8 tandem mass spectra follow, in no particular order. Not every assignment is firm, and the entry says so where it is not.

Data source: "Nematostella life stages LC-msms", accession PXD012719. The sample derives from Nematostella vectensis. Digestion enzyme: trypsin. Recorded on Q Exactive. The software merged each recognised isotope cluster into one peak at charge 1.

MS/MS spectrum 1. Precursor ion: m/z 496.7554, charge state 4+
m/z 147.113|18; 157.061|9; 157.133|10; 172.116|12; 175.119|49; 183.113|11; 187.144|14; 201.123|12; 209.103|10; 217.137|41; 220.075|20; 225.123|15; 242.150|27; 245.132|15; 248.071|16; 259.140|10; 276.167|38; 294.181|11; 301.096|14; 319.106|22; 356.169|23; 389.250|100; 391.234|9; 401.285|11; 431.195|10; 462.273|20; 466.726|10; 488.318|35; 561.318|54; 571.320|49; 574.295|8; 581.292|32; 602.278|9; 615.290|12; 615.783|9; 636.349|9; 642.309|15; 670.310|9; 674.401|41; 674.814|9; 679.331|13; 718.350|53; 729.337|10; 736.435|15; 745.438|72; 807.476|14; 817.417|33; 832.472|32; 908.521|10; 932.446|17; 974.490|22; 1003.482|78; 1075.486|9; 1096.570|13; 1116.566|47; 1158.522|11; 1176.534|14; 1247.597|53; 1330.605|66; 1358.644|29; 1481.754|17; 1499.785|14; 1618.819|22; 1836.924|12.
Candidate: GAFAHWGPNHTATFVITR isolated at M+1 (99%)
Cleavages seen: 10 of 17 | Protein match: Transient receptor potential cation channel subfamily M member 2 (NEMVEDRAFT_v1g205845, A7S2N1) | Residues: 47-64 | Order taken from the database: G1-H5, G7-H10
Labelled peaks: {"y1 +R": 175.119, "y2 +T": 276.167, "y3 +I": 389.250, "y4 +V": 488.318, "y6 +TF": 736.435, "y7 +A": 807.476, "y8 +T": 908.521, "y13": 1499.785, "b6": 670.310, "b10": 1075.486, "b11 +T": 1176.534, "b13^2+ +AT": 674.814, "y2-NH3": 259.140, "y13-H2O": 1481.754, "y14-H2O": 1618.819, "y16-H2O": 1836.924, "b11-H2O": 1158.522, "b12-H2O^2+": 615.290, "b13-H2O": 1330.605, "internal-FAH": 356.169}

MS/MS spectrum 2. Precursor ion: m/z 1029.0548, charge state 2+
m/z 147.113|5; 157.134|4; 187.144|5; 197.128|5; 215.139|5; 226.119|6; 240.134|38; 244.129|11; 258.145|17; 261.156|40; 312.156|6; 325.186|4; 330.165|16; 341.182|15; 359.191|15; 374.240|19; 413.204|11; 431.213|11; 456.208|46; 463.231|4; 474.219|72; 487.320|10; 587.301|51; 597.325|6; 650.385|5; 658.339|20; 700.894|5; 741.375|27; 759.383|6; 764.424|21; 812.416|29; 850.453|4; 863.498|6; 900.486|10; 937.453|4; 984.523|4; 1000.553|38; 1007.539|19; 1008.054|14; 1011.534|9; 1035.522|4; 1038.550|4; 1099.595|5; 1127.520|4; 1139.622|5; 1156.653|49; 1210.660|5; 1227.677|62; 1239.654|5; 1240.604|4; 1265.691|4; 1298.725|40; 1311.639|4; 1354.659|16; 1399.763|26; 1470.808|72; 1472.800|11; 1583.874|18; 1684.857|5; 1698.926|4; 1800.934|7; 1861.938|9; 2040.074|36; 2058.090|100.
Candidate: (+43.01)-TLTDIATAAGVHVNYLINK (90%)
Cleavages seen: 16 of 18 | Protein match: Adenosine kinase (NEMVEDRAFT_v1g163941, A7RXR7) | Residues: 106-124 | Order taken from the database: T1-L2, G10-V11
Labelled peaks: {"y1 +K": 147.113, "y2 +N": 261.156, "y3 +I": 374.240, "y4 +L": 487.320, "y5 +Y": 650.385, "y6 +N": 764.424, "y7 +V": 863.498, "y8 +H": 1000.553, "y10 +GV": 1156.653, "y11 +A": 1227.677, "y12 +A": 1298.725, "y13 +T": 1399.763, "y14 +A": 1470.808, "y15 +I": 1583.874, "y16 +D": 1698.926, "y17^2+ +T": 900.486, "b2 +(+43.01)-TL": 258.145, "b3 +T": 359.191, "b4 +D": 474.219, "b5 +I": 587.301, "b6 +A": 658.339, "b7 +T": 759.383, "y2-NH3": 244.129, "y10-NH3": 1139.622, "y11-NH3": 1210.660, "b2-H2O": 240.134, "b3-H2O": 341.182, "b4-H2O": 456.208, "b7-H2O": 741.375, "b8-H2O": 812.416, "internal-LT-CO": 187.144, "internal-LT-H2O": 197.128, "internal-LT": 215.139, "internal-LTD-H2O": 312.156, "internal-LTD": 330.165}

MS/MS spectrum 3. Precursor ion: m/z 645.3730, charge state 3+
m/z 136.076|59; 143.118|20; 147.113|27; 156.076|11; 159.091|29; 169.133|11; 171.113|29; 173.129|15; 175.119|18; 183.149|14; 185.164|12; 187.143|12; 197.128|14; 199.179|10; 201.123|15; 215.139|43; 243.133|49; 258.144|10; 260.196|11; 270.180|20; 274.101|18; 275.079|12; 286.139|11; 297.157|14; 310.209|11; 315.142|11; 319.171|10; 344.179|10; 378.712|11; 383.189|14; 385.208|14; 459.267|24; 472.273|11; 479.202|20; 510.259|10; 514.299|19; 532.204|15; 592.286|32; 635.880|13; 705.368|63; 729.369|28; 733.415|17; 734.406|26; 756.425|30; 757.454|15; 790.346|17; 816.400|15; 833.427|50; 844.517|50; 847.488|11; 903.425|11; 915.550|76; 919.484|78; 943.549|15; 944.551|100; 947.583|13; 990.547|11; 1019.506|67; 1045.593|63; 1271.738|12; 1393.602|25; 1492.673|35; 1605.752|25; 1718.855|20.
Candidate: LTDKGLQYVASIGVEVLK isolated at M+1 (90%)
Cleavages seen: 8 of 17 | Protein match: Bactericidal permeability-increasing protein (NEMVEDRAFT_v1g170435, A7SGM5) | Residues: 28-45 | Order taken from the database: L1-T2, D3-G5, L6-Q7, S11-V16
Labelled peaks: {"y1 +K": 147.113, "y2 +L": 260.196, "y8": 844.517, "y9 +A": 915.550, "b2 +LT": 215.139, "b5^2+ +DKG": 258.144, "b7 +LQ": 756.425, "b7^2+": 378.712, "b8 +Y": 919.484, "b2-H2O": 197.128, "a2": 187.143, "internal-IGV": 270.180, "internal-GVE": 286.139, "internal-GVEV": 385.208, "imm Y": 136.076}

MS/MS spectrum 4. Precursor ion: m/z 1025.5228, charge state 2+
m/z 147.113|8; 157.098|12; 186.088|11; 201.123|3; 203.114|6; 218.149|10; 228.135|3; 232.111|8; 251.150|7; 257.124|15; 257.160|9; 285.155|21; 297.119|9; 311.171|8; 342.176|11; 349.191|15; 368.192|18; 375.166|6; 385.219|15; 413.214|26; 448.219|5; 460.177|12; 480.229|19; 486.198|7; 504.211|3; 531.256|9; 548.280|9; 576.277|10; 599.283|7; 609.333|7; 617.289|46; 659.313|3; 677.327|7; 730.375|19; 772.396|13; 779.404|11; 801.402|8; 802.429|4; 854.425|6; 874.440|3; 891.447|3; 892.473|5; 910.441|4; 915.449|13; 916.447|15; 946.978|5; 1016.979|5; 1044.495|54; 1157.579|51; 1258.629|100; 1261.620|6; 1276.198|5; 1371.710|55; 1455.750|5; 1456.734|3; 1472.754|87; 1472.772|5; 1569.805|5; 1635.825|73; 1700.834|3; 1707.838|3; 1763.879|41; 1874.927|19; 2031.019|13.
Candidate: GVQGAYTLTLENALHMMAK isolated at M+2 (99%)
Cleavages seen: 17 of 18 | Protein match: Major vault protein (NEMVEDRAFT_v1g238247, A7RH80) | Residues: 226-244 | Order taken from the database: G1-V2
Labelled peaks: {"y1 +K": 147.113, "y2 +A": 218.149, "y3 +M": 349.191, "y4 +M": 480.229, "y5 +H": 617.289, "y6 +L": 730.375, "y7 +A": 801.402, "y8 +N": 915.449, "y9 +E": 1044.495, "y10 +L": 1157.579, "y11 +T": 1258.629, "y12 +L": 1371.710, "y13 +T": 1472.754, "y14 +Y": 1635.825, "y16 +GA": 1763.879, "b2 +GV": 157.098, "b3 +Q": 285.155, "b4 +G": 342.176, "b5 +A": 413.214, "b6 +Y": 576.277, "b7 +T": 677.327, "b9 +LT": 891.447, "y2-NH3": 201.123, "y17-NH3": 1874.927, "b7-H2O": 659.313, "b8-H2O": 772.396, "a3": 257.160, "a5": 385.219, "a6": 548.280, "internal-QG": 186.088, "internal-VQ": 228.135, "internal-LH": 251.150, "internal-QGA": 257.124, "y8 iso1": 916.447}

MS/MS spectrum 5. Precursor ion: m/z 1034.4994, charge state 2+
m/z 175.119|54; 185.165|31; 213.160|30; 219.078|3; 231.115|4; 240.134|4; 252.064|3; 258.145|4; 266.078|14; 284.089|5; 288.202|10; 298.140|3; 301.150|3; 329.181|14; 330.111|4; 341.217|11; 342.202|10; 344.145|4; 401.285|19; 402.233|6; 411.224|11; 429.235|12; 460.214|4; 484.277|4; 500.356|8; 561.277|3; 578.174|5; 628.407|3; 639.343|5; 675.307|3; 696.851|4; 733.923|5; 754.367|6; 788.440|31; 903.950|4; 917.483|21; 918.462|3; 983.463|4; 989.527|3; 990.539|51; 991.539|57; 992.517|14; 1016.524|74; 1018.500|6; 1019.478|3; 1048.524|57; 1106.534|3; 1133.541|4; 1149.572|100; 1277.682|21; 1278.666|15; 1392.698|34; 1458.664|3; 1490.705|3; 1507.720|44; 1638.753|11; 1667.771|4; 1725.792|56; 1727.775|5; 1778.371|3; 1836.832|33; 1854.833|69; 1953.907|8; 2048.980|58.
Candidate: LVESMDDKTMEC(+57.02)QVLIR isolated at M+1 (99%)
Cleavages seen: 16 of 16 | Protein match: TOG domain-containing protein (NEMVEDRAFT_v1g183698, A7RZB8) | Residues: 603-619 | Order taken from the database: none
Labelled peaks: {"y1 +R": 175.119, "y2 +I": 288.202, "y3 +L": 401.285, "y4 +V": 500.356, "y5 +Q": 628.407, "y6 +C(+57.02)": 788.440, "y7 +E": 917.483, "y8 +M": 1048.524, "y9 +T": 1149.572, "y10 +K": 1277.682, "y10^2+": 639.343, "y11 +D": 1392.698, "y11^2+": 696.851, "y12 +D": 1507.720, "y12^2+": 754.367, "y13 +M": 1638.753, "y14 +S": 1725.792, "y15 +E": 1854.833, "y16 +V": 1953.907, "b2 +LV": 213.160, "b3 +E": 342.202, "b4 +S": 429.235, "b6 +MD": 675.307, "b9 +DKT": 1019.478, "y12-NH3": 1490.705, "y15-H2O": 1836.832, "b4-H2O": 411.224, "a2": 185.165, "internal-SM": 219.078, "internal-QVL": 341.217}

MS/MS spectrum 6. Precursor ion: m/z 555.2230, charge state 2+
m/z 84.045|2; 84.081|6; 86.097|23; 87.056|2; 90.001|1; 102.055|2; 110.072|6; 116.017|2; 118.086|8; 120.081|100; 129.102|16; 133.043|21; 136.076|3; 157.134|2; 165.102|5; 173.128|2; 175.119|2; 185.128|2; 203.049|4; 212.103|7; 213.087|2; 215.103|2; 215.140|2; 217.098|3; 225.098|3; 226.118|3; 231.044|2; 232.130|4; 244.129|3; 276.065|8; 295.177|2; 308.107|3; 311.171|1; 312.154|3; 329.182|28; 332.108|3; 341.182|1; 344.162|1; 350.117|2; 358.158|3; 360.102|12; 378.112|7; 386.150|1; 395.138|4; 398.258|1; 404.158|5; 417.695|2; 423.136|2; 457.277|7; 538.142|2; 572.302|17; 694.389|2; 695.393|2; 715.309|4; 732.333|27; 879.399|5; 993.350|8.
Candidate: C(+39.99)SFC(+57.02)DKPNV (75%) or other (25%)
Labelled peaks: {"y1 +V": 118.086, "y2 +N": 232.130, "y3 +P": 329.182, "y4 +K": 457.277, "y5 +D": 572.302, "y6 +C(+57.02)": 732.333, "y7 +F": 879.399, "b2 +C(+39.99)S": 231.044, "b3 +F": 378.112, "b4 +C(+57.02)": 538.142, "y2-NH3": 215.103, "y3-H2O": 311.171, "y3-NH3": 312.154, "y6-NH3": 715.309, "y6-NH3^2+": 358.158, "b3-H2O": 360.102, "a1": 116.017, "a2": 203.049, "a3": 350.117, "internal-PN": 212.103, "internal-DK": 244.129, "internal-C(+57.02)D": 276.065, "internal-FC(+57.02)": 308.107, "internal-DKP": 341.182, "internal-SFC(+57.02)": 395.138, "internal-C(+57.02)DK": 404.158, "internal-FC(+57.02)D": 423.136, "imm K-NH3": 84.081, "imm N": 87.056, "imm F": 120.081, "imm C(cam)": 133.043}

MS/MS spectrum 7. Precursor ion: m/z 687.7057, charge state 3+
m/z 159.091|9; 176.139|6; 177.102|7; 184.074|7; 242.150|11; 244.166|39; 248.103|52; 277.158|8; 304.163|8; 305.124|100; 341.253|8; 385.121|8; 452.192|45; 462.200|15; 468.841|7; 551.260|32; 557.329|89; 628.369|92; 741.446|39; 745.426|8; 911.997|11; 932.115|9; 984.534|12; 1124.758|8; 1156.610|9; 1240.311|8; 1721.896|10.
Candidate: (+43.01)-GFGFVLLQTADQIAPAIEK (90%)
Cleavages seen: 9 of 18 | Protein match: RRM domain-containing protein (NEMVEDRAFT_v1g133819, A7SV94) | Residues: 50-68 | Order taken from the database: G1-F2, L6-Q8, T9-A10, D11-Q12, P15-K19
Labelled peaks: {"y5": 557.329, "y6 +A": 628.369, "y7 +I": 741.446, "y9 +DQ": 984.534, "y11 +TA": 1156.610, "b2 +(+43.01)-GF": 248.103, "b3 +G": 305.124, "b4 +F": 452.192, "b5 +V": 551.260, "internal-LQ": 242.150, "internal-GFV": 304.163}

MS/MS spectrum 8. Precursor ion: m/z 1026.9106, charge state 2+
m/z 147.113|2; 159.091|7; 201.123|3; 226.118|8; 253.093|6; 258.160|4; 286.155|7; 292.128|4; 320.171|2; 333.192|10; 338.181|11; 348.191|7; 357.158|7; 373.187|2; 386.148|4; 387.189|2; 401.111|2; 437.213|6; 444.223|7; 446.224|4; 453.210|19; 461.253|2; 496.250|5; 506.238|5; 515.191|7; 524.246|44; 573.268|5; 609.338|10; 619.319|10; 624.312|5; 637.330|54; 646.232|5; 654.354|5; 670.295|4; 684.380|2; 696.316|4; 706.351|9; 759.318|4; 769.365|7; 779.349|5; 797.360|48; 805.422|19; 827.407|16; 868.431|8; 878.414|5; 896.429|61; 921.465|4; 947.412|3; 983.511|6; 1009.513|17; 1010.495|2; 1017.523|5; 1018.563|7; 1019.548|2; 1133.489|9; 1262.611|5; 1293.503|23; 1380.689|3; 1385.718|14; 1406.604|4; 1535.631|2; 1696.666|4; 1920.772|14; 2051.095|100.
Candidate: MPQC(+57.02)EIC(+57.02)GEC(+57.02)YYQWK isolated at M+1 (90%)
Cleavages seen: 10 of 14 | Protein match: Laminin subunit beta-1 (NEMVEDRAFT_v1g187372, A7S9X8) | Residues: 1154-1168 | Order taken from the database: P2-Q3, C7-E9, C10-Y11
Labelled peaks: {"y1 +K": 147.113, "y2 +W": 333.192, "y3 +Q": 461.253, "y4 +Y": 624.312, "y6 +C(+57.02)Y": 947.412, "y9 +C(+57.02)GE": 1293.503, "y11 +EI": 1535.631, "y14 +PQC(+57.02)": 1920.772, "b3 +MPQ": 357.158, "b5 +C(+57.02)E": 646.232, "b6 +I": 759.318, "y3-NH3": 444.223, "imm W": 159.091}